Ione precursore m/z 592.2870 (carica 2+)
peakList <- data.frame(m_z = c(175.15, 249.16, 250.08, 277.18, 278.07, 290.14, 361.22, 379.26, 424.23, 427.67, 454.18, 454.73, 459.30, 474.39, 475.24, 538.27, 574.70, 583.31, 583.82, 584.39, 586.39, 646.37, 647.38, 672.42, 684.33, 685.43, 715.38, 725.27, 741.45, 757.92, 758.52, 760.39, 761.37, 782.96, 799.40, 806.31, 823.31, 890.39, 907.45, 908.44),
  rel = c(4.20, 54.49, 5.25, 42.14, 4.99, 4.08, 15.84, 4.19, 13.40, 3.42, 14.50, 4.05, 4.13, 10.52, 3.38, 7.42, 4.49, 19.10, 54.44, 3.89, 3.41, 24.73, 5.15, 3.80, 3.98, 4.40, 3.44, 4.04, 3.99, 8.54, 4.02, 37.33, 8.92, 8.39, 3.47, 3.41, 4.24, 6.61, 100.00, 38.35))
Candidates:
- YLFNGDIADR - confident
PTMs: none | Molecular formula: C53H78N14O17 | Intensity explained: 75% | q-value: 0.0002 | Protein: Serine/threonine-protein phosphatase (AB1Y20_007854, A0AB34IUW8) | Location: 215-224 | Organism: Prymnesium parvum | Observed mass: 1182.559 Da | Order not shown by the fragments: Y1-L2, G5-D6
Annotated peaks: 907.45 is y8, 249.16 is a2, 277.18 is b2, 908.44 is y8 M+1, 760.39 is y7, 646.37 is y6, 583.31 is prec-H2O++, 361.22 is y3, 454.18 is y8++, 424.23 is b3, 474.39 is y4, 761.37 is y7 M+1, 538.27 is b4, 890.39 is y8-NH3, 647.38 is y6 M+1, 823.31 is b7, 175.15 is y1, 290.14 is y2, 806.31 is b7-NH3, 475.24 is y4 M+1

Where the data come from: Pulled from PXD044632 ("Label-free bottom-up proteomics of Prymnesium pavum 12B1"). The sample originates from Prymnesium parvum. Experimental condition: strain: 12B1; material: lyophilized cell pellet; extract: tryptic peptides (urea/SDS lysate). The sample was digested using trypsin. The fragmentation method was CID, and the measurements were made on Orbitrap Fusion. Fragment m/z values are accurate only to about 0.5.